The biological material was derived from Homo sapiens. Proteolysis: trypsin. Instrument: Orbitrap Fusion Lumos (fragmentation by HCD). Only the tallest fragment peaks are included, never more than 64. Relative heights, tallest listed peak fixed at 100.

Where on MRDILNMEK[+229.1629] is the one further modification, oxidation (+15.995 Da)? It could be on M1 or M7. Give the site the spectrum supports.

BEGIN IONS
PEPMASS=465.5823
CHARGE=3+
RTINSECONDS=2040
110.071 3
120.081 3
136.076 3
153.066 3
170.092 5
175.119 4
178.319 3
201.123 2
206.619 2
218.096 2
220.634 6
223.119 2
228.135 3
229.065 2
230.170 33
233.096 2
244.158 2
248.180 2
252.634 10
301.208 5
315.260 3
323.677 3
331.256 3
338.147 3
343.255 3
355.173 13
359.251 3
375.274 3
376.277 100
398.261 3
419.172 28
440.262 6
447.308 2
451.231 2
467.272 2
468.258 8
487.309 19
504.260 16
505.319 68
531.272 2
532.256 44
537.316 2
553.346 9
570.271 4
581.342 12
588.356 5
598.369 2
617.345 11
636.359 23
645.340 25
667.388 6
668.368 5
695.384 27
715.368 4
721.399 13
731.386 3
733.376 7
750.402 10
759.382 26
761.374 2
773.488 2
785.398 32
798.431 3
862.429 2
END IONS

It is on M1, making the peptide M[+15.9949]RDILNMEK[+229.1629]. Take b_3 at 419.172, b_4 at 532.256 and b_6 at 759.382: this evidence fits M1 and not M7.

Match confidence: 99%
Labelled peaks: 228.14 (int. LN), 230.17 (whole tag), 244.16 (y_2-H2O(2+)), 355.17 (b_3-CH4SO), 359.25 (y_1-NH3), 376.28 (y_1), 419.17 (b_3), 468.26 (b_4-CH4SO), 487.31 (y_2-H2O), 504.26 (a_4), 505.32 (y_2), 532.26 (b_4), 581.34 (b_5-CH4SO), 617.35 (a_5), 636.36 (y_3), 645.34 (b_5), 695.38 (b_6-CH4SO), 731.39 (a_6), 733.38 (y_4-NH3), 750.40 (y_4), 759.38 (b_6)